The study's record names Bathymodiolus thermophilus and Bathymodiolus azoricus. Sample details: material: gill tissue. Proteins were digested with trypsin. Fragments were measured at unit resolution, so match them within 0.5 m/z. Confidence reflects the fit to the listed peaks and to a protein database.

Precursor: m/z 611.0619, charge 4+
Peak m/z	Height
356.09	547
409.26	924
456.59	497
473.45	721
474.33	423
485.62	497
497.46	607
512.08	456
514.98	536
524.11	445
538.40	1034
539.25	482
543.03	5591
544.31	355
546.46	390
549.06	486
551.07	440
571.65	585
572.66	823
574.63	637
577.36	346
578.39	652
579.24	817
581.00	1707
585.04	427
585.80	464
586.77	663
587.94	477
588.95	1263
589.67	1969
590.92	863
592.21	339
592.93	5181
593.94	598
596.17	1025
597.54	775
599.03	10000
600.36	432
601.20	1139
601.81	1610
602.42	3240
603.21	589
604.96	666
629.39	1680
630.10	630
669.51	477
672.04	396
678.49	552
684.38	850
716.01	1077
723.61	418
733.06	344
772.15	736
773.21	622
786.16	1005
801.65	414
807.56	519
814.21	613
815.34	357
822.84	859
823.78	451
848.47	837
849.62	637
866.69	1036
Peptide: KVEVLDIGDSKFVN[+0.9840]GETAEYAR
Probability correct: 85%
Competing matches: none found
Modified residues: deamidation on N14
Precursor error: +2.6 ppm
Bond coverage: 7 of 21
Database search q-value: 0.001
Residues the ladder does not order: K1-D6, G8-K11, F12-V13, N14-E16, T17-A18, Y20-R22
Ion assignments: 409.26 y3 | 538.40 y4 | 539.25 y4 isotope | 592.93 b11 2+ | 629.39 y11 2+ | 684.38 b6 | 716.01 b13 2+ | 822.84 y15 2+ | 866.69 b16 2+